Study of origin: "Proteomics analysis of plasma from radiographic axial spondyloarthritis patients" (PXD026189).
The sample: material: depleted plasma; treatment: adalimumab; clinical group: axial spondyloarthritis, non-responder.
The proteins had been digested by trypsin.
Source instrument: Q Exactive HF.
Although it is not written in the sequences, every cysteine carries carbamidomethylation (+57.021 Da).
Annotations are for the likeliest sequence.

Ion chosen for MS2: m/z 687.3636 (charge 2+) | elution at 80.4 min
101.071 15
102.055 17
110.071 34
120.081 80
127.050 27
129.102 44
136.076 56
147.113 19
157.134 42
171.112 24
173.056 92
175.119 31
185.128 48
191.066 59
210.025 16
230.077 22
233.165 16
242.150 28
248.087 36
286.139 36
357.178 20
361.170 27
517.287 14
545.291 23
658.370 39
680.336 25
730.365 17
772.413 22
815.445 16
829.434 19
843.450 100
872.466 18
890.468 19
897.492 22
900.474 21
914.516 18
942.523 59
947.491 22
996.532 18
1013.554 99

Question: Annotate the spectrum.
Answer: y2 at 191.066, y3 at 248.087, y4 at 361.170, y9 at 829.434, b4 at 545.291, b5 at 658.370, b6 at 772.413, b7 at 843.450, b8 at 942.523, b9 at 1013.554, y2-H2O at 173.056, y3-H2O at 230.077, b9-NH3 at 996.532, a2 at 233.165, a4 at 517.287, int(AL-CO) at 157.134, int(AV) at 171.112, int(AL) at 185.128, int(AVA) at 242.150, int(LGD) at 286.139, int(ALGD) at 357.178, H immonium at 110.071, F immonium at 120.081

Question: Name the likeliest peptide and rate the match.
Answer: IFFHLNAVALGDG (99%)

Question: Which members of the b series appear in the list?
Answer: b4, b5, b6, b7, b8 and b9.